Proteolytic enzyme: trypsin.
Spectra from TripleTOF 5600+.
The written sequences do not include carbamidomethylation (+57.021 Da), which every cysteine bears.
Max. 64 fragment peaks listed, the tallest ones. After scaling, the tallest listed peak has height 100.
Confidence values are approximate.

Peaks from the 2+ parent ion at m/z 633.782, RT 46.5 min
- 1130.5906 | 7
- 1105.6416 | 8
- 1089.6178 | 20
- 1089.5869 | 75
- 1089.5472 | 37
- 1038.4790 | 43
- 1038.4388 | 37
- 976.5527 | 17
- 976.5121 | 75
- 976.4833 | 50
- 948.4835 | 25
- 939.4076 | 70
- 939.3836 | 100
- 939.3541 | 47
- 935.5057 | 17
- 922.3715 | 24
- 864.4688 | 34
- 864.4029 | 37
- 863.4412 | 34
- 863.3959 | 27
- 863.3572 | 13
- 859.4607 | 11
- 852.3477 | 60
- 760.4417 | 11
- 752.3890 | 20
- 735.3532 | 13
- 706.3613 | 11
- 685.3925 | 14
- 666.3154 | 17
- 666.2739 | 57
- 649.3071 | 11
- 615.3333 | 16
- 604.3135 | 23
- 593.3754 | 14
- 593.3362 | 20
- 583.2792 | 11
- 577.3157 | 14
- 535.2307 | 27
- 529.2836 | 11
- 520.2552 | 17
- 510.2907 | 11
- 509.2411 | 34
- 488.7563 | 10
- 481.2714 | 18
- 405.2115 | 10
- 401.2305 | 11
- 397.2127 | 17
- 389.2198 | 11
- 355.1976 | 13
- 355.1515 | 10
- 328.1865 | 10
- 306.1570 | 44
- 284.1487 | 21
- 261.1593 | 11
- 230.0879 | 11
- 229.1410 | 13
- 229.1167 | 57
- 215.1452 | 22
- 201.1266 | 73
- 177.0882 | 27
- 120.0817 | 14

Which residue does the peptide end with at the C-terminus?
R = arginine.

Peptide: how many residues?
The peptide is 10 residues long.

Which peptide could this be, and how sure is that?
DLVSWMNDMR, 99%

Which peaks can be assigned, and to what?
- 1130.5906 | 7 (unassigned)
- 1105.6416 | 8 (unassigned)
- 1089.6178 | 20 (unassigned)
- 1089.5869 | 75 (unassigned)
- 1089.5472 | 37 (unassigned)
- 1038.4790 | 43 (unassigned)
- 1038.4388 | 37 (y8)
- 976.5527 | 17 (unassigned)
- 976.5121 | 75 (unassigned)
- 976.4833 | 50 (unassigned)
- 948.4835 | 25 (unassigned)
- 939.4076 | 70 (unassigned)
- 939.3836 | 100 (y7)
- 939.3541 | 47 (unassigned)
- 935.5057 | 17 (unassigned)
- 922.3715 | 24 (y7-NH3)
- 864.4688 | 34 (unassigned)
- 864.4029 | 37 (unassigned)
- 863.4412 | 34 (unassigned)
- 863.3959 | 27 (unassigned)
- 863.3572 | 13 (unassigned)
- 859.4607 | 11 (unassigned)
- 852.3477 | 60 (y6)
- 760.4417 | 11 (unassigned)
- 752.3890 | 20 (unassigned)
- 735.3532 | 13 (unassigned)
- 706.3613 | 11 (unassigned)
- 685.3925 | 14 (unassigned)
- 666.3154 | 17 (unassigned)
- 666.2739 | 57 (y5)
- 649.3071 | 11 (unassigned)
- 615.3333 | 16 (unassigned)
- 604.3135 | 23 (unassigned)
- 593.3754 | 14 (unassigned)
- 593.3362 | 20 (unassigned)
- 583.2792 | 11 (b5-H2O)
- 577.3157 | 14 (unassigned)
- 535.2307 | 27 (y4)
- 529.2836 | 11 (unassigned)
- 520.2552 | 17 (unassigned)
- 510.2907 | 11 (unassigned)
- 509.2411 | 34 (unassigned)
- 488.7563 | 10 (unassigned)
- 481.2714 | 18 (unassigned)
- 405.2115 | 10 (unassigned)
- 401.2305 | 11 (unassigned)
- 397.2127 | 17 (b4-H2O)
- 389.2198 | 11 (unassigned)
- 355.1976 | 13 (unassigned)
- 355.1515 | 10 (unassigned)
- 328.1865 | 10 (b3)
- 306.1570 | 44 (y2)
- 284.1487 | 21 (unassigned)
- 261.1593 | 11 (unassigned)
- 230.0879 | 11 (unassigned)
- 229.1410 | 13 (unassigned)
- 229.1167 | 57 (b2)
- 215.1452 | 22 (unassigned)
- 201.1266 | 73 (a2)
- 177.0882 | 27 (unassigned)
- 120.0817 | 14 (unassigned)